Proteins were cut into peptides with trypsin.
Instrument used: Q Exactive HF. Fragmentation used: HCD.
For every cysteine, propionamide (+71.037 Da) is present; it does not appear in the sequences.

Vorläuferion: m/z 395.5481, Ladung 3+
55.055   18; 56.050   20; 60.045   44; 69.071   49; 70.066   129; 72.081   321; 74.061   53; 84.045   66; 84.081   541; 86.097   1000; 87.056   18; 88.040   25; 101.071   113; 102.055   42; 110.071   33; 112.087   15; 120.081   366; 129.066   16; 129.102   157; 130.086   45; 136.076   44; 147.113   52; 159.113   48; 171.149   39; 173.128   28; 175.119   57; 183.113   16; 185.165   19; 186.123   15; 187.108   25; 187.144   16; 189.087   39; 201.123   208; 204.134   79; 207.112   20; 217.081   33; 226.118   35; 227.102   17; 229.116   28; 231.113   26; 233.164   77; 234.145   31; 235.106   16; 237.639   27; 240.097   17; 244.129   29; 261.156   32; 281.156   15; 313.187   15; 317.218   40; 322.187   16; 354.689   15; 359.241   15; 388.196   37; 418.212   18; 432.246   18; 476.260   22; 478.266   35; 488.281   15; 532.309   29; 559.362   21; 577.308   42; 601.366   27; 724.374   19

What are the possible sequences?
KDKFSFDLGK
Match confidence: confident, 99%
Also possible: none

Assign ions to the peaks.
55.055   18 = unassigned; 56.050   20 = unassigned; 60.045   44 = imm S; 69.071   49 = unassigned; 70.066   129 = unassigned; 72.081   321 = unassigned; 74.061   53 = y1++; 84.045   66 = unassigned; 84.081   541 = imm K-NH3; 86.097   1000 = imm L/I; 87.056   18 = unassigned; 88.040   25 = imm D; 101.071   113 = unassigned; 102.055   42 = unassigned; 110.071   33 = unassigned; 112.087   15 = unassigned; 120.081   366 = imm F; 129.066   16 = unassigned; 129.102   157 = y1-H2O; 130.086   45 = y1-NH3; 136.076   44 = unassigned; 147.113   52 = y1; 159.113   48 = y3++; 171.149   39 = unassigned; 173.128   28 = unassigned; 175.119   57 = unassigned; 183.113   16 = unassigned; 185.165   19 = unassigned; 186.123   15 = y2-H2O; 187.108   25 = y2-NH3; 187.144   16 = unassigned; 189.087   39 = unassigned; 201.123   208 = internal-DL-CO; 204.134   79 = y2; 207.112   20 = internal-FS-CO; 217.081   33 = unassigned; 226.118   35 = b2-H2O; 227.102   17 = b2-NH3; 229.116   28 = internal-DL; 231.113   26 = unassigned; 233.164   77 = unassigned; 234.145   31 = unassigned; 235.106   16 = internal-FS; 237.639   27 = unassigned; 240.097   17 = unassigned; 244.129   29 = b2; 261.156   32 = unassigned; 281.156   15 = y5-H2O++; 313.187   15 = unassigned; 317.218   40 = y3; 322.187   16 = unassigned; 354.689   15 = unassigned; 359.241   15 = unassigned; 388.196   37 = unassigned; 418.212   18 = unassigned; 432.246   18 = y4; 476.260   22 = unassigned; 478.266   35 = unassigned; 488.281   15 = unassigned; 532.309   29 = unassigned; 559.362   21 = unassigned; 577.308   42 = unassigned; 601.366   27 = unassigned; 724.374   19 = unassigned

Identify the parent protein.
Peptidyl-prolyl cis-trans isomerase FKBP4 (FKBP4, Q02790), residues 74 to 83.

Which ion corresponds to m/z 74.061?
It is y1++ at m/z 74.061: the last residue (K), charge 2+.